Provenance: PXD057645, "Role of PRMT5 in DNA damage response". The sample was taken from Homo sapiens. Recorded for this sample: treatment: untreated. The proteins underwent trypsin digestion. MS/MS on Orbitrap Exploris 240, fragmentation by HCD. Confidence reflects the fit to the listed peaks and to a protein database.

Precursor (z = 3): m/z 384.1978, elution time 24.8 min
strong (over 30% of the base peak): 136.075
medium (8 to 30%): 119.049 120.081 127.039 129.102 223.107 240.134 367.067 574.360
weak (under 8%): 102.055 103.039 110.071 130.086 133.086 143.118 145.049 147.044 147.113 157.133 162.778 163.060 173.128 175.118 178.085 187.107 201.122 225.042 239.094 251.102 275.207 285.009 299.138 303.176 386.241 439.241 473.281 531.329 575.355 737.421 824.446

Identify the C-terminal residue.
Lysine (K)

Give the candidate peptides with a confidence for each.
YYSYGLEKK
Estimated probability: 99%

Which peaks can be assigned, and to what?
102.06: imm(E)
129.10: y1-H2O
130.09: y1-NH3
136.08: imm(Y)
147.11: y1
223.11: internal YS-CO
251.10: internal YS
275.21: y2
299.14: a2
386.24: y3-H2O
574.36: y5
737.42: y6
824.45: y7

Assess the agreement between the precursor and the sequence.
m/z (calc) = 384.1975; error = +0.8 ppm.

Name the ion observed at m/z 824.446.
The peak at m/z 824.446 comes from y7, that is, the last 7 residues (SYGLEKK), charge 1+.